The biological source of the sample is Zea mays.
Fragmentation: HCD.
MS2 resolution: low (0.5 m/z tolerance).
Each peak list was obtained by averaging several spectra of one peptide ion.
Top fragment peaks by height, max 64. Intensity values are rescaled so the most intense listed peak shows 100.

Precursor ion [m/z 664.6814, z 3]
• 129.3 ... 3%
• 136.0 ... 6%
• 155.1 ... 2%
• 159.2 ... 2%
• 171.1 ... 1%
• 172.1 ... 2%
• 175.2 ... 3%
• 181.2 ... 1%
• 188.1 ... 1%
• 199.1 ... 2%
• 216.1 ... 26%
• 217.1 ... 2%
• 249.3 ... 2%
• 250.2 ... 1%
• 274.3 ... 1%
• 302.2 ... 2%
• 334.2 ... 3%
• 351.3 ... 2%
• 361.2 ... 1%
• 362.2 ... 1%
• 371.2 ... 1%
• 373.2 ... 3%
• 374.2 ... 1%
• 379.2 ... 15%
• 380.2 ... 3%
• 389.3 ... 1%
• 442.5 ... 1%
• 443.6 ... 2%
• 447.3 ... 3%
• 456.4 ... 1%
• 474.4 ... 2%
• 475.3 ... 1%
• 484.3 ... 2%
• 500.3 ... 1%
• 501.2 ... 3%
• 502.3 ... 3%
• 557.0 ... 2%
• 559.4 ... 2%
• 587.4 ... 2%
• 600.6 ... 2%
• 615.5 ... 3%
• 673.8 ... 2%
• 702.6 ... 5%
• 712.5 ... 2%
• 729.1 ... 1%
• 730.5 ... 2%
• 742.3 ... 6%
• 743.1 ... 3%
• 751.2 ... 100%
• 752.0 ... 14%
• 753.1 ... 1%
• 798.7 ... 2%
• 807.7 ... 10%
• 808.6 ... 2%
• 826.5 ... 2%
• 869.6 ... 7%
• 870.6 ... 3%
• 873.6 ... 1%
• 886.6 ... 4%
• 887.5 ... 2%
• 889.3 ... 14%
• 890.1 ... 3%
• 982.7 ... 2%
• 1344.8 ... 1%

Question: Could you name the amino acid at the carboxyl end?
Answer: Arginine [R].

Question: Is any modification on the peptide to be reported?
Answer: The answer is no.

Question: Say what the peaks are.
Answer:
mz,ion
175.2,y1
886.6,y7
334.2,y8^3
600.6,y10^2
702.6,y12^2
751.2,y13^2
501.2,y13^3
807.7,y14^2
889.3,y15^2
216.1,b2
379.2,b3
869.6,y7-NH3
199.1,b2-NH3
136.0,Y immonium
380.2,b3 13C
870.6,y7-NH3 13C
887.5,y7 13C

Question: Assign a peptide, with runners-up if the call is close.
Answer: TNYIPGFSLLPTENNRR
Conf.: very high

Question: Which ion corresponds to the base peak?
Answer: The ion y13^2 accounts for m/z 751.2: the last 13 residues (PGFSLLPTENNRR), charge 2+.

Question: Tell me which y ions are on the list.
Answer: y1, y7, y8, y10, y12, y13, y14 and y15.

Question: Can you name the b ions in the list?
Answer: b2 and b3.